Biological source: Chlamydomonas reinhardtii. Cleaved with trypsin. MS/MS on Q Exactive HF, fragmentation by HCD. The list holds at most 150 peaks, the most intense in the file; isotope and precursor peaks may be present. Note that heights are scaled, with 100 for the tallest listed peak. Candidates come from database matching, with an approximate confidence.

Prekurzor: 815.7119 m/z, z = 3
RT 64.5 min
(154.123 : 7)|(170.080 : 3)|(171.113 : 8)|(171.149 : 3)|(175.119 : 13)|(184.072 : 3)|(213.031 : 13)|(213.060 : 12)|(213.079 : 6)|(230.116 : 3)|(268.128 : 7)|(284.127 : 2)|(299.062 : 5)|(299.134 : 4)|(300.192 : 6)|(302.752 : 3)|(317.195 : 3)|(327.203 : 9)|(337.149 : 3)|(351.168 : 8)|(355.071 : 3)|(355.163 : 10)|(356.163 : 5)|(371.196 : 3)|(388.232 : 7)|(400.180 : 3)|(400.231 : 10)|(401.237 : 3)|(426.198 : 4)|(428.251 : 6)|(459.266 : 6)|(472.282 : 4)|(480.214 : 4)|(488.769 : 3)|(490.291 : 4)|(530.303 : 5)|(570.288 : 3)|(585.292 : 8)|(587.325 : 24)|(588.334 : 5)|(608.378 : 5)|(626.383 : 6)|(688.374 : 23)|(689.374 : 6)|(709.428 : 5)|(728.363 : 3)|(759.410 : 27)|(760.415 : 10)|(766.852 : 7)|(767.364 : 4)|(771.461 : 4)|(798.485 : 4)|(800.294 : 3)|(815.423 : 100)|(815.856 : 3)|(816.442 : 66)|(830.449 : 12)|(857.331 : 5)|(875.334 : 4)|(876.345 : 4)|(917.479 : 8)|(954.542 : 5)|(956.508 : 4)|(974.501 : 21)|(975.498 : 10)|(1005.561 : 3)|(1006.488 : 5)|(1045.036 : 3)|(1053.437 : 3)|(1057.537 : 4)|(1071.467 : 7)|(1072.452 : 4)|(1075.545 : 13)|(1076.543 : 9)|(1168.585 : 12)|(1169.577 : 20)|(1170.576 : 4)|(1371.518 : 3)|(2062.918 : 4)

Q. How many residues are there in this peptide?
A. Its length is 28 residues.

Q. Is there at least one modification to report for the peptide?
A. No, none to report.

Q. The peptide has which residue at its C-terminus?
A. R, that is, arginine.

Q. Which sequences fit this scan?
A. AVTGSGDDDGPVNGQTGSAATGAAAAAR
Confidence in the match: secure, 99%

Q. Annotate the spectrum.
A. 171.113 is b2, 175.119 is y1, 317.195 is y3, 388.232 is y4, 459.266 is y5, 530.303 is y6, 587.325 is y7, 688.374 is y8, 689.374 is y8 isotope, 728.363 is y17-H2O++, 759.410 is y9, 760.415 is y9 isotope, 830.449 is y10, 857.331 is b10-H2O, 875.334 is b10, 876.345 is b10 isotope, 917.479 is y11, 974.501 is y12, 975.498 is y12 isotope, 1053.437 is b12-H2O, 1057.537 is y13-H2O, 1071.467 is b12, 1075.545 is y13, 1076.543 is y13 isotope

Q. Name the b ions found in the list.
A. b2, b10 and b12.

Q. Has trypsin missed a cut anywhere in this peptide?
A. Missed cleavages: none.